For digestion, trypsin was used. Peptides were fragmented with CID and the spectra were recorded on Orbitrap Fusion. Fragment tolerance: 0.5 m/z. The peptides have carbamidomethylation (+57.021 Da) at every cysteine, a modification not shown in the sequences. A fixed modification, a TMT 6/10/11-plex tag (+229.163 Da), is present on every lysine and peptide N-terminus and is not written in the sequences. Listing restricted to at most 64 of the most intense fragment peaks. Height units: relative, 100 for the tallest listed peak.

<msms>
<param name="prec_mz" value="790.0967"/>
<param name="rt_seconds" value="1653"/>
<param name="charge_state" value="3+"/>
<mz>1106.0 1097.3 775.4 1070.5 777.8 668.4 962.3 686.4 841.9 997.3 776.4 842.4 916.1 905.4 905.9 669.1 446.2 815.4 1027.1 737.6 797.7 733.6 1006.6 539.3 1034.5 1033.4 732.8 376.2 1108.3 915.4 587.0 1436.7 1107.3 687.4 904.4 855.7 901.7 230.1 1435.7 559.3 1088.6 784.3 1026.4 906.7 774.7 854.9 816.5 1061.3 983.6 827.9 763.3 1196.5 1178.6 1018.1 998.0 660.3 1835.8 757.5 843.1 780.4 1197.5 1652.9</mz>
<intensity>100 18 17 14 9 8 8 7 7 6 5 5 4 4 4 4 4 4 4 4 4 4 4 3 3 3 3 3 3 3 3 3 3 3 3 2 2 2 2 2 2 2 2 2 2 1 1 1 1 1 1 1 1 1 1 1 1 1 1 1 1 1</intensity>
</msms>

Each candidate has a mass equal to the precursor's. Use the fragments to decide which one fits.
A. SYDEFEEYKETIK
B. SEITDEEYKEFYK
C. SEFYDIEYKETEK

Best fit: B
b and y ions matched to peaks: 4 for A, 23 for B and 5 for C.

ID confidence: near certain
Assigned peaks: {"y1": 376.2, "b2": 446.2, "y2": 539.3, "b3": 559.3, "y5²⁺": 587.0, "y6²⁺ or y3-H2O": 668.4, "y3": 686.4, "y3 isotope": 687.4, "y7²⁺": 732.8, "b5": 775.4, "b5 isotope": 776.4, "b9²⁺": 777.8, "y8²⁺": 797.7, "y4": 815.4, "y4 isotope": 816.5, "b10²⁺": 841.9, "b6": 904.4, "y10²⁺": 905.4, "b11²⁺": 915.4, "y11²⁺": 962.3, "b12²⁺": 997.3, "b7": 1033.4, "b8": 1196.5, "b8 isotope": 1197.5}